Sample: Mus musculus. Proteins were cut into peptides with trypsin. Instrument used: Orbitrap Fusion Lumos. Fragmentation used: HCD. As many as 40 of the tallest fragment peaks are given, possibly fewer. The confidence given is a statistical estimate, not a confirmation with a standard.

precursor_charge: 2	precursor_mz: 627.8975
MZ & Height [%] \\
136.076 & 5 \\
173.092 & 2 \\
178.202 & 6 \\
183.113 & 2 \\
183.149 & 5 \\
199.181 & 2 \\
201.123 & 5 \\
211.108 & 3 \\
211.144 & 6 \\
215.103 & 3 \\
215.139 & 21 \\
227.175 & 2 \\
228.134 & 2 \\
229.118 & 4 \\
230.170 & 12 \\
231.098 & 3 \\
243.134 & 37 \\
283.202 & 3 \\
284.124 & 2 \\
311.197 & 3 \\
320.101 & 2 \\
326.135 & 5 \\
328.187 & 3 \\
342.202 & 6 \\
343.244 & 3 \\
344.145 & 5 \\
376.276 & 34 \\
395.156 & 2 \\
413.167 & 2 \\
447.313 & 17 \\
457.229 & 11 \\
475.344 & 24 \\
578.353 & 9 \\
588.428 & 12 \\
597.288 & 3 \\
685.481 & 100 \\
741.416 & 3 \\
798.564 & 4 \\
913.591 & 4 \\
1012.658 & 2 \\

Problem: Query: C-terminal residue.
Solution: K = lysine.

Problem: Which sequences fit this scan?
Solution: LEVDIPLVK[TMT6plex]
Est. probability: 99%
Close rivals: none

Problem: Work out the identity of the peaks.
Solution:
183.15	int IP-CO
201.12	int EV-CO
211.11	int EV-H2O
211.14	int IP
215.10	int VD
215.14	a2
229.12	int EV
230.17	tag ion
243.13	b2
326.14	int EVD-H2O
328.19	int VDI
342.20	b3
343.24	y4++
344.15	int EVD
376.28	y1
457.23	b4
475.34	y2
588.43	y3
685.48	y4
798.56	y5
913.59	y6
1012.66	y7

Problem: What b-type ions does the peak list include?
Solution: b2, b3 and b4.